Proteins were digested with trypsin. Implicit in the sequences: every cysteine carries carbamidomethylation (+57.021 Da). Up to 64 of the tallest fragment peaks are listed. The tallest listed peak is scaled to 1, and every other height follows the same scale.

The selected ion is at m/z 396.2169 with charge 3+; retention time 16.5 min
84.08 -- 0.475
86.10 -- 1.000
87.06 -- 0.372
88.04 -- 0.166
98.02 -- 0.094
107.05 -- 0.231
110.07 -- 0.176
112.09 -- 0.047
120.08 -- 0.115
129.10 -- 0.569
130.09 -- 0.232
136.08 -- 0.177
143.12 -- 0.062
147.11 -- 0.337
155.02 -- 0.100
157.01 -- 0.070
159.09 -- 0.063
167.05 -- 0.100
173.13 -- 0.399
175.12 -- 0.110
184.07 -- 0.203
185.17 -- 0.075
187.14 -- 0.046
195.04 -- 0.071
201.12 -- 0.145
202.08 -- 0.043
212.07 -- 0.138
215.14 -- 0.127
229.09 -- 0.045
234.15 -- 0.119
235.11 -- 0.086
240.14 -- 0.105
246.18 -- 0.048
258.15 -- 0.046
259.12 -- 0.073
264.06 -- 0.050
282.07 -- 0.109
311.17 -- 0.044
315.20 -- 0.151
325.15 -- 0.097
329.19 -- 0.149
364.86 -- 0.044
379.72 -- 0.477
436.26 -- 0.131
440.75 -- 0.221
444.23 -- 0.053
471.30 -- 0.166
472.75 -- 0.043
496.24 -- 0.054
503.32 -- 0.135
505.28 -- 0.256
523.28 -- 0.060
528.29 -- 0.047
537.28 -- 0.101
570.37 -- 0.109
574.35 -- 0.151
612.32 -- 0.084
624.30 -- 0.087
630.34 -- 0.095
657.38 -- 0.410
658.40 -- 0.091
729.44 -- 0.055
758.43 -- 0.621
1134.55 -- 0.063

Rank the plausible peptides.
1) NNSLTWRPAK [very strong]

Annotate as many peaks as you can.
147.11 y1; 315.20 y3; 471.30 y4; 657.38 y5; 329.19 y5++; 758.43 y6; 379.72 y6++; 436.26 y7++; 229.09 b2; 129.10 y1-H2O; 130.09 y1-NH3; 201.12 y2-NH3; 528.29 y9-NH3++; 212.07 b2-NH3; 87.06 a1; 184.07 int(NS-H2O); 187.14 int(LT-CO); 202.08 int(NS); 215.14 int(LT); 444.23 int(TWR); 84.08 imm. K-NH3; 86.10 imm. L/I; 112.09 imm. R-NH3; 159.09 imm. W